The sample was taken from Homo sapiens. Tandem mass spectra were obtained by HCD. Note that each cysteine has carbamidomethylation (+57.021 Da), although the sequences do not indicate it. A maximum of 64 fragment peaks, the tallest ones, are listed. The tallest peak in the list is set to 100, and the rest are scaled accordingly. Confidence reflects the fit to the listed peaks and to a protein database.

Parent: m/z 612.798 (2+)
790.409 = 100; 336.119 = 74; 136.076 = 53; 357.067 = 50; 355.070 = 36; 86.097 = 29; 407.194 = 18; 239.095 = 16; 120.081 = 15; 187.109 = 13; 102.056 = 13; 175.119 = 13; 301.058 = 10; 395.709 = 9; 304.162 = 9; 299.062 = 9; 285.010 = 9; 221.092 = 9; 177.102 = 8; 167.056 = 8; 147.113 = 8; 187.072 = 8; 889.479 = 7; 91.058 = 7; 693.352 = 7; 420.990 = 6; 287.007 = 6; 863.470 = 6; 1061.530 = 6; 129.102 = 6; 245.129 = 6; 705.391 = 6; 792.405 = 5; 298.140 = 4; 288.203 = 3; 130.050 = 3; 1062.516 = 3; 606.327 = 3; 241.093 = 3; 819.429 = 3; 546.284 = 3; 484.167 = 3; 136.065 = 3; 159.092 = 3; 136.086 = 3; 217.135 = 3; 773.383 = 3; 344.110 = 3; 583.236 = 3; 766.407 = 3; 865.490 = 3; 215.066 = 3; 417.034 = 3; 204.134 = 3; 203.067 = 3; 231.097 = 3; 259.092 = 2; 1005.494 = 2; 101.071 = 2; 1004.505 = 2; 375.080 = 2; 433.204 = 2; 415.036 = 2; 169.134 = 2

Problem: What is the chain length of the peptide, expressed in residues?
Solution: Residues: 10.

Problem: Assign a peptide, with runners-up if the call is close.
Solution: YGDVPFIEER
Reliability: high, 99%

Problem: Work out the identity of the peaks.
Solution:
* 86.097 = immonium L/I
* 102.056 = immonium E
* 120.081 = immonium F
* 136.076 = immonium Y
* 175.119 = y1+
* 217.135 = internal PF-CO
* 221.092 = b2+
* 231.097 = internal EE-CO
* 245.129 = internal PF
* 259.092 = internal EE
* 304.162 = y2+
* 336.119 = b3+
* 395.709 = y6++
* 433.204 = y3+
* 546.284 = y4+
* 693.352 = y5+
* 773.383 = y6-NH3+
* 790.409 = y6+
* 889.479 = y7+
* 1004.505 = y8+
* 1061.530 = y9+

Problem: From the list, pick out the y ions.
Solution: y1, y2, y3, y4, y5, y6, y7, y8 and y9.